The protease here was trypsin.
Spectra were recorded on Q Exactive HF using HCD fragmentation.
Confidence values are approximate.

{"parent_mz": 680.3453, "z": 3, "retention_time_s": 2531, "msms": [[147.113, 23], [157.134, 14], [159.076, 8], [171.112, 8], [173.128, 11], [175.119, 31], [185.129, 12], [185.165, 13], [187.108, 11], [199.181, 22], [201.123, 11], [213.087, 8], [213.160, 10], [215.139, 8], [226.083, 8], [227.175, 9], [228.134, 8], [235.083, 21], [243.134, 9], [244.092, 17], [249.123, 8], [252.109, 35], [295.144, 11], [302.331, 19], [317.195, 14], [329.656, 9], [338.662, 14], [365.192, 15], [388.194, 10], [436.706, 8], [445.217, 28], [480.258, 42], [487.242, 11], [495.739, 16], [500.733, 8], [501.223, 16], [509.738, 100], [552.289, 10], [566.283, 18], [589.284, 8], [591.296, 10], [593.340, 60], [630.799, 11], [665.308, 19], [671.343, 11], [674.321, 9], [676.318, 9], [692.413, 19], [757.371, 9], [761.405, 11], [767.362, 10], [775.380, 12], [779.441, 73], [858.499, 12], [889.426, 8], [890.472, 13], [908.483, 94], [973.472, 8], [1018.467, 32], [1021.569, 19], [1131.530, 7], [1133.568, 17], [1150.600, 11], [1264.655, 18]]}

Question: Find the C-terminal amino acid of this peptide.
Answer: That is arginine (R).

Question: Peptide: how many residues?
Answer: Residue count: 18.

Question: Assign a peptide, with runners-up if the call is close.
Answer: NHLSHSVNEIESVIYAAR (prob. 99%)

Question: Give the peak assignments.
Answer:
| m/z | ion |
|---|---|
| 175.119 | y1 |
| 317.195 | y3 |
| 480.258 | y4 |
| 593.340 | y5 |
| 692.413 | y6 |
| 779.441 | y7 |
| 908.483 | y8 |
| 1021.569 | y9 |
| 1150.600 | y10 |
| 1264.655 | y11 |
| 252.109 | b2 |
| 365.192 | b3 |
| 589.284 | b5 |
| 295.144 | b5^2 |
| 676.318 | b6 |
| 338.662 | b6^2 |
| 775.380 | b7 |
| 388.194 | b7^2 |
| 889.426 | b8 |
| 445.217 | b8^2 |
| 1018.467 | b9 |
| 509.738 | b9^2 |
| 566.283 | b10^2 |
| 630.799 | b11^2 |
| 674.321 | b12^2 |
| 890.472 | y8-H2O |
| 1133.568 | y10-NH3 |
| 235.083 | b2-NH3 |
| 329.656 | b6-H2O^2 |
| 757.371 | b7-H2O |
| 436.706 | b8-NH3^2 |
| 500.733 | b9-H2O^2 |
| 501.223 | b9-NH3^2 |
| 665.308 | b12-H2O^2 |
| 173.128 | int LS-CO |
| 185.165 | int VI-CO |
| 187.108 | int SV |
| 201.123 | int LS |
| 213.160 | int VI |
| 215.139 | int EI-CO |
| 226.083 | int NE-H2O |
| 243.134 | int EI |
| 244.092 | int NE |

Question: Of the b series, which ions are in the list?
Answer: b2, b3, b5, b6, b7, b8, b9, b10, b11 and b12.

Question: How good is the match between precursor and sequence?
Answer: Using the theoretical m/z of 680.3483, one obtains an error of -4.5 ppm.